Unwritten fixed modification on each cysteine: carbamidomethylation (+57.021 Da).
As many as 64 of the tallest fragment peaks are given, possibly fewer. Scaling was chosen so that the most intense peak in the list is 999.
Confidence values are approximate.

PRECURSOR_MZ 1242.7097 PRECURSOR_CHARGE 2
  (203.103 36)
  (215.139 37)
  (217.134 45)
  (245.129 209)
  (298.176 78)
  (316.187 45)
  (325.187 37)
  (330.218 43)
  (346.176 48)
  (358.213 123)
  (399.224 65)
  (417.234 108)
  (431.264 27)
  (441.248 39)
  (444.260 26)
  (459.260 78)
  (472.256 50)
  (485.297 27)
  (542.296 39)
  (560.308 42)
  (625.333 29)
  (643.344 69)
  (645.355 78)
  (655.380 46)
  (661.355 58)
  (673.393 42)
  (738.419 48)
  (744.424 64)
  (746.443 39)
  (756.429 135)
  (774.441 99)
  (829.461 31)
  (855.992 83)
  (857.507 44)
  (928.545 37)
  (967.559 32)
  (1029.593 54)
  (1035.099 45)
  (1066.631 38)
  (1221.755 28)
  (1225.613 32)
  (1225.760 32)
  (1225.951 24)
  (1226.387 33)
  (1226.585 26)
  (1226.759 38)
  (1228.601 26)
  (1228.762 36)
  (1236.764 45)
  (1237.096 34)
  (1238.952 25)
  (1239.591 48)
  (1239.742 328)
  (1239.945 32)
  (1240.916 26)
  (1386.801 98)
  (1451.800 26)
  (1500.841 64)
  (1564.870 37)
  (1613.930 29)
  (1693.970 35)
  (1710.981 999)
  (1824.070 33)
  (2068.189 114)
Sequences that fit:
* TTLTPFIPLNFPITAIVGQEAIK - 99%
Monoisotopic mass: 2483.4039 Da; Error: +0.4 ppm; Backbone bonds with an ion: 13 of 22; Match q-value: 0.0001; Protein: Magnesium-chelatase subunit ChlD (chlD, P72772); Residues: 2-24; Observed mass: 2483.405 Da; Order taken from the database: P5-F6, F11-I13, G18-K23
Ions assigned: b2 203.103 | int TL 215.139 | int PF-CO 217.134 | int PF 245.129 | b3-H2O 298.176 | b3 316.187 | int PLN 325.187 | int TPF 346.176 | int PFI 358.213 | b4-H2O 399.224 | b4 417.234 | int LTPF 459.260 | int PLNF 472.256 | b6-H2O 643.344 | y6 645.355 | b6 661.355 | y7 744.424 | a7 746.443 | b7-H2O 756.429 | b7 774.441 | y16²⁺ 855.992 | y8 857.507 | y9 928.545 | y10 1029.593 | y13 1386.801 | y14 1500.841 | y15 1613.930 | y16 1710.981 | y17 1824.070 | y19 2068.189

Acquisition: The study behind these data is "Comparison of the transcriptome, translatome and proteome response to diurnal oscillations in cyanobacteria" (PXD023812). The material is from Synechocystis sp. PCC 6803 substr. GT-I. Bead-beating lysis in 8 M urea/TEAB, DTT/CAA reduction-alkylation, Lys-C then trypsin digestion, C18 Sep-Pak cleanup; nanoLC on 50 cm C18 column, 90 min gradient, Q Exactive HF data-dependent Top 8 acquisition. Conditions of this sample: strain: PCC 6803 substrain GT-I; material: cells; medium: BG-11; setting: turbidostat photobioreactor, artificial day-night light regime, 7% CO2. Proteins were subjected to digestion with trypsin. The measurements used Q Exactive HF as the mass spectrometer and HCD for fragmentation.